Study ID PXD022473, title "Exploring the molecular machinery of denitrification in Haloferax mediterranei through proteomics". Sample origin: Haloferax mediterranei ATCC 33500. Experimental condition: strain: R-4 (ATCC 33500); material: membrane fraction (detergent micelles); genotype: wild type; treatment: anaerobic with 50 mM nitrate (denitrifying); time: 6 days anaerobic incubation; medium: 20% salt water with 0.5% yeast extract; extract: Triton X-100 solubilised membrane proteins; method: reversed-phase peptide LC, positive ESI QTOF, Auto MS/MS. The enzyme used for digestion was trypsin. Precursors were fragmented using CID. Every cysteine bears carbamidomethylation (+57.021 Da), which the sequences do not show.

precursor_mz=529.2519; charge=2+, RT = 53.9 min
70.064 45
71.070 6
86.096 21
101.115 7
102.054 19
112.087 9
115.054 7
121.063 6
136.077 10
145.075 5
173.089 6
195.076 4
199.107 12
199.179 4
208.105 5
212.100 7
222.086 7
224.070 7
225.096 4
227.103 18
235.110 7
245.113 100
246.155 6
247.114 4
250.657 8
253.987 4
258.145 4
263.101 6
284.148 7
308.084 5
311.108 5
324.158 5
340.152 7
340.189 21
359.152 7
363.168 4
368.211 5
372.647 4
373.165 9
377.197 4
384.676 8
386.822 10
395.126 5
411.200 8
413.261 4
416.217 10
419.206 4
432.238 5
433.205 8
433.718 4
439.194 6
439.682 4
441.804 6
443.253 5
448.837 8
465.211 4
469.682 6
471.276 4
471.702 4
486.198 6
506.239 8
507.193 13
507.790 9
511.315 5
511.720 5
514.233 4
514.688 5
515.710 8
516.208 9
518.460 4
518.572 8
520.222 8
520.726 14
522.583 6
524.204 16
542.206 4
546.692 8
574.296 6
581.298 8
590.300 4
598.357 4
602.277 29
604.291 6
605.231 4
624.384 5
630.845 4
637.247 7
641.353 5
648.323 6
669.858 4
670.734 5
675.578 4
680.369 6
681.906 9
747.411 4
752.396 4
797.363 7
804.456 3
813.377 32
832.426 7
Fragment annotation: immonium P 70.064 | immonium L/I 86.096 | immonium E 102.054 | a2 199.107 | b2 227.103 | y2 245.113 | b3 340.189 | y3 359.152 | precursor-NH3++ 520.726 | b5 602.277 | b7 813.377
Top hit: PEIFDPNPE
Conf.: 90%
Modified residues: none; Elemental formula: C48H68N10O17; Monoisotopic mass: 1056.4764 Da; Backbone bonds with an ion: 5 of 8; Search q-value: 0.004; From protein: Copper-containing nitrite reductase (aniA, I3R6L2); Location: 351-359; Species: Haloferax mediterranei; Precursor neutral mass: 1056.489 Da; Termini: one end was not made by the enzyme; Residues the ladder does not order: P1-E2, F4-D5, P8-E9